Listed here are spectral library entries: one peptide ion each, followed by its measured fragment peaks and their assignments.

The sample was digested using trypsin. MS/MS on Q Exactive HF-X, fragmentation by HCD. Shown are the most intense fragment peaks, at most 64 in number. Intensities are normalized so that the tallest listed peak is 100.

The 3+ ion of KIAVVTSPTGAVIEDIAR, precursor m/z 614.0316
1. Mz 102.056 Int 4 [immonium E]
2. Mz 120.082 Int 33
3. Mz 129.104 Int 20
4. Mz 143.120 Int 8 [internal AV-CO]
5. Mz 155.120 Int 6
6. Mz 171.115 Int 11 [internal AV]
7. Mz 175.121 Int 26 [y1]
8. Mz 183.115 Int 4 [internal VT-H2O]
9. Mz 183.151 Int 4
10. Mz 185.167 Int 16 [internal VI-CO]
11. Mz 199.110 Int 4 [internal PT]
12. Mz 199.183 Int 22
13. Mz 201.126 Int 38 [internal VT]
14. Mz 203.123 Int 6
15. Mz 213.162 Int 9 [internal VI]
16. Mz 215.142 Int 6 [internal IE-CO]
17. Mz 227.178 Int 6
18. Mz 228.138 Int 5 [internal GAV]
19. Mz 229.121 Int 51
20. Mz 243.136 Int 6 [internal IE]
21. Mz 246.160 Int 6 [y2]
22. Mz 267.152 Int 12
23. Mz 300.922 Int 6
24. Mz 327.172 Int 5 [internal PTGA]
25. Mz 341.222 Int 5 [b7-H2O²⁺]
26. Mz 358.706 Int 8 [y6²⁺]
27. Mz 359.245 Int 25 [y3]
28. Mz 376.190 Int 9
29. Mz 412.298 Int 11 [b4]
30. Mz 468.785 Int 10 [b10-H2O²⁺]
31. Mz 474.273 Int 34 [y4]
32. Mz 477.791 Int 4 [b10²⁺]
33. Mz 504.303 Int 6 [b11-H2O²⁺]
34. Mz 511.367 Int 11 [b5]
35. Mz 513.311 Int 7 [b11²⁺]
36. Mz 513.805 Int 5
37. Mz 532.280 Int 9
38. Mz 571.320 Int 8 [y11²⁺]
39. Mz 585.309 Int 5 [y5-H2O]
40. Mz 586.824 Int 5
41. Mz 603.317 Int 79 [y5]
42. Mz 612.415 Int 6 [b6]
43. Mz 647.306 Int 4
44. Mz 681.437 Int 7 [b7-H2O]
45. Mz 687.387 Int 5
46. Mz 699.453 Int 18 [b7]
47. Mz 699.863 Int 7
48. Mz 700.448 Int 6
49. Mz 704.329 Int 36
50. Mz 716.402 Int 100 [y6]
51. Mz 815.473 Int 27 [y7]
52. Mz 851.399 Int 22
53. Mz 886.510 Int 8 [y8]
54. Mz 943.529 Int 21 [y9]
55. Mz 954.572 Int 13 [b10]
56. Mz 998.466 Int 30
57. Mz 1000.460 Int 5
58. Mz 1007.603 Int 6 [b11-H2O]
59. Mz 1008.558 Int 4
60. Mz 1025.611 Int 35 [b11]
61. Mz 1044.582 Int 8 [y10]
62. Mz 1054.578 Int 5
63. Mz 1123.619 Int 4 [y11-H2O]
64. Mz 1124.679 Int 12 [b12]
Reliability: high

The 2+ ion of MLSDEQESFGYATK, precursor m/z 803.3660
1. Mz 101.073 Int 3 [immonium Q]
2. Mz 104.055 Int 14 [immonium M]
3. Mz 120.082 Int 5 [immonium F]
4. Mz 129.104 Int 6 [y1-H2O]
5. Mz 130.088 Int 3 [y1-NH3]
6. Mz 136.077 Int 18 [immonium Y]
7. Mz 147.115 Int 10 [y1]
8. Mz 172.118 Int 17
9. Mz 201.125 Int 3 [internal LS]
10. Mz 203.069 Int 6 [internal SD]
11. Mz 204.137 Int 3
12. Mz 210.028 Int 7
13. Mz 217.140 Int 100 [a2]
14. Mz 221.131 Int 3
15. Mz 230.117 Int 4 [internal EQ-CO]
16. Mz 233.095 Int 3
17. Mz 240.101 Int 4 [internal EQ-H2O]
18. Mz 244.096 Int 3
19. Mz 245.135 Int 33 [b2]
20. Mz 248.164 Int 11 [y2]
21. Mz 258.112 Int 5 [internal EQ]
22. Mz 261.091 Int 4
23. Mz 278.117 Int 10
24. Mz 291.170 Int 5
25. Mz 319.201 Int 17 [y3]
26. Mz 332.114 Int 7 [internal SDE]
27. Mz 332.168 Int 8 [b3]
28. Mz 362.208 Int 6
29. Mz 369.143 Int 3
30. Mz 373.139 Int 3 [internal DEQ]
31. Mz 407.162 Int 4
32. Mz 429.184 Int 3 [b4-H2O]
33. Mz 447.192 Int 5 [b4]
34. Mz 460.171 Int 3 [internal SDEQ]
35. Mz 482.270 Int 7 [y4]
36. Mz 539.290 Int 17 [y5]
37. Mz 576.242 Int 3 [b5]
38. Mz 589.213 Int 3
39. Mz 686.363 Int 10 [y6]
40. Mz 706.394 Int 3
41. Mz 773.393 Int 22 [y7]
42. Mz 776.426 Int 4
43. Mz 777.432 Int 6
44. Mz 780.413 Int 3
45. Mz 794.368 Int 3 [precursor-H2O²⁺]
46. Mz 884.421 Int 3 [y8-H2O]
47. Mz 902.436 Int 20 [y8]
48. Mz 917.961 Int 3
49. Mz 940.493 Int 6
50. Mz 941.493 Int 7
51. Mz 1013.471 Int 7 [y9-NH3]
52. Mz 1020.570 Int 7
53. Mz 1030.495 Int 14 [y9]
54. Mz 1068.558 Int 3
55. Mz 1069.553 Int 3
56. Mz 1141.528 Int 3 [y10-H2O]
57. Mz 1159.539 Int 9 [y10]
58. Mz 1198.605 Int 4
59. Mz 1234.543 Int 3
60. Mz 1274.570 Int 11 [y11]
61. Mz 1327.648 Int 4
62. Mz 1343.603 Int 4 [y12-H2O]
63. Mz 1344.586 Int 3 [y12-NH3]
64. Mz 1361.603 Int 39 [y12]
Reliability: high